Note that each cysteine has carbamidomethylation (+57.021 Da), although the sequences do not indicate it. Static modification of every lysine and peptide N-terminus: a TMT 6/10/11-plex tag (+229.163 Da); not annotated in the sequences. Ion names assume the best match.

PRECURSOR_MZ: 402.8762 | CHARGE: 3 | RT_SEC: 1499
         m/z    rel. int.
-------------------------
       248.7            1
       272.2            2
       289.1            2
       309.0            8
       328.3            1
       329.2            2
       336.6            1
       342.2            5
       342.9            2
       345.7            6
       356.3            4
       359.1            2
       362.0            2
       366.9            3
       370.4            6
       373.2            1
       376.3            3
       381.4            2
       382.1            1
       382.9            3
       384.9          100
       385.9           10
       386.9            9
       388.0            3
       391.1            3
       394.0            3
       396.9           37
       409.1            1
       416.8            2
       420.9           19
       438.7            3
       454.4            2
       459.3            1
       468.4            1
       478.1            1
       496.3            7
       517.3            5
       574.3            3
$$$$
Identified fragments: 272.2 y2 +PR, 496.3 y4 +SH, 345.7 y6++ +GH, 517.3 b3 +ASE, 574.3 b4 +G, 356.3 b5++ +H, 396.9 parent-H2O+++
Best hit: ASEGHSHPR
Confidence in the match: almost certain
Chemical formula: C47[13C]4H80N17[15N]O16 | Calculated monoisotopic mass: 1205.6104 Da | Cleavages seen: 4 of 8 | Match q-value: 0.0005

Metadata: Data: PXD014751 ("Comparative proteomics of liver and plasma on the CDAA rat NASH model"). Sample organism: Rattus norvegicus. The sample: strain: Han Wistar (RjHan:WI); time: 12 weeks on diet; diet: CDAA and CSAA animals mixed in one TMT plex. Proteolytic enzyme: trypsin. Measured on Orbitrap Fusion Lumos (CID). Fragment masses are of low resolution, good to about 0.5 m/z.